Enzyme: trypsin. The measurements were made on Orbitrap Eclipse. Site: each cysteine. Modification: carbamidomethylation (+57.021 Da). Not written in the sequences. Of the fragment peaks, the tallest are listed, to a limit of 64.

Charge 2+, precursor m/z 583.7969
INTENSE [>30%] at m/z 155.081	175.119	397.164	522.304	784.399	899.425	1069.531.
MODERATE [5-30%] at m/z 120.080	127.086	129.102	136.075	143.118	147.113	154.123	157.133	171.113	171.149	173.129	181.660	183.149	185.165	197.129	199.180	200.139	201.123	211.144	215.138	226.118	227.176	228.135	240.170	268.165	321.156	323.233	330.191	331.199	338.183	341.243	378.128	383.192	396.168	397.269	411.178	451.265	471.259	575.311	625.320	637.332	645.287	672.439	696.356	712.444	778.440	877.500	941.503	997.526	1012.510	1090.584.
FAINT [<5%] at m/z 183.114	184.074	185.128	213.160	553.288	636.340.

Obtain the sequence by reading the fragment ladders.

The neutral mass of the precursor (m/z 583.7969, 2+) is 1165.579 Da.

The y series is read from the C-terminus and starts from water plus a proton (19.018):
y1 175.119: +156.101 = R
y2 338.183: +163.064 = Y
y3 451.265: +113.082 = L/I
y4 522.304: +71.039 = A
y5 637.332: +115.028 = D
y6 784.399: +147.067 = F
y7 899.425: +115.026 = D
y8 1012.510: +113.085 = L/I
y9 1069.531: +57.021 = G
The whole peptide (MH+) lies 97.06 above the last y ion, matching P

In the b series, reading runs from the N-terminus and begins at a proton (1.007):
b2 155.081: +154.074 = a gap that could be G + P
b3 268.165: +113.084 = L/I
b4 383.192: +115.027 = D
b6 645.287: +262.095 = a gap that could be D + F, or M + M

Calculated mass 1165.577 Da; matched peptide PGIDFDALYR. The steps do not tell L from I, so the letters chosen there are not shown by the ladders.

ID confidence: near certain
What each peak is: {"F immonium": 120.080, "a2": 127.086, "Y immonium": 136.075, "GI-CO internal": 143.118, "b2": 155.081, "AL-CO internal": 157.133, "GI internal": 171.113, "y1": 175.119, "AL internal": 185.128, "a3": 240.170, "b3": 268.165, "y2-NH3": 321.156, "y2": 338.183, "DFD internal": 378.128, "b4": 383.192, "y3": 451.265, "y4": 522.304, "y5": 637.332, "b6": 645.287, "y6": 784.399, "y7": 899.425, "y8": 1012.510, "y9": 1069.531}